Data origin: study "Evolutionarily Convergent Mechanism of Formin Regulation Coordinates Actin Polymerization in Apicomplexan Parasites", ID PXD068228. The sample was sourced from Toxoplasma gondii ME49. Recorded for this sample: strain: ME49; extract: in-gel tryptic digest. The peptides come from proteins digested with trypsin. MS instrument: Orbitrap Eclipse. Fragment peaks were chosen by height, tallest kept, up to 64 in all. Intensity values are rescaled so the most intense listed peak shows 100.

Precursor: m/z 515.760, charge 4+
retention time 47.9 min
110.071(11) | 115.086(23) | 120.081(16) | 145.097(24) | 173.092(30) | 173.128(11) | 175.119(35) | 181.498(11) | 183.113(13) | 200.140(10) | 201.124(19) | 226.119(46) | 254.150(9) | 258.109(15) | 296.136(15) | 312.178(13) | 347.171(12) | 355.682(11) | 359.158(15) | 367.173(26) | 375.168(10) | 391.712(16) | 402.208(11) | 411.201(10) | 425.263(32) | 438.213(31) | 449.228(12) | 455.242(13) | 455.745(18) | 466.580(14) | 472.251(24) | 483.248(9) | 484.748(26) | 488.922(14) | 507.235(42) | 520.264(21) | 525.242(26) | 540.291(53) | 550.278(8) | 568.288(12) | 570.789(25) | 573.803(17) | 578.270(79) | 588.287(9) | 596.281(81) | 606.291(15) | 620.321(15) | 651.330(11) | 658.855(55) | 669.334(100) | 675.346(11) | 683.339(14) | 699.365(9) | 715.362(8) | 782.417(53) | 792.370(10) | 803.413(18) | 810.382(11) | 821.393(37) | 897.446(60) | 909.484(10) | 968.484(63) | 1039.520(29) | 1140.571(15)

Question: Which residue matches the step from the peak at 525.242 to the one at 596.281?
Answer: Peak-to-peak difference 71.039; matches alanine (A), residue mass 71.037.

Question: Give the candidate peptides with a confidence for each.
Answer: ASHAASAPQVTAADIEDLHR - near certain

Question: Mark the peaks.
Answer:
| m/z | ion |
|---|---|
| 175.12 | y1 |
| 312.18 | y2 |
| 425.26 | y3 |
| 540.29 | y4 |
| 669.33 | y5 |
| 782.42 | y6 |
| 391.71 | y6++ |
| 897.45 | y7 |
| 449.23 | y7++ |
| 968.48 | y8 |
| 484.75 | y8++ |
| 1039.52 | y9 |
| 520.26 | y9++ |
| 1140.57 | y10 |
| 570.79 | y10++ |
| 620.32 | y11++ |
| 488.92 | y13+++ |
| 296.14 | b3 |
| 367.17 | b4 |
| 438.21 | b5 |
| 525.24 | b6 |
| 596.28 | b7 |
| 347.17 | b8++ |
| 821.39 | b9 |
| 411.20 | b9++ |
| 675.35 | y12-H2O++ |
| 507.24 | b6-H2O |
| 578.27 | b7-H2O |
| 568.29 | a7 |
| 145.10 | internal TA-CO |
| 173.09 | internal TA |
| 173.13 | internal VT-CO |
| 183.11 | internal VT-H2O |
| 201.12 | internal VT |
| 226.12 | internal PQ |
| 258.11 | internal AAD |
| 359.16 | internal TAAD |
| 110.07 | immonium H |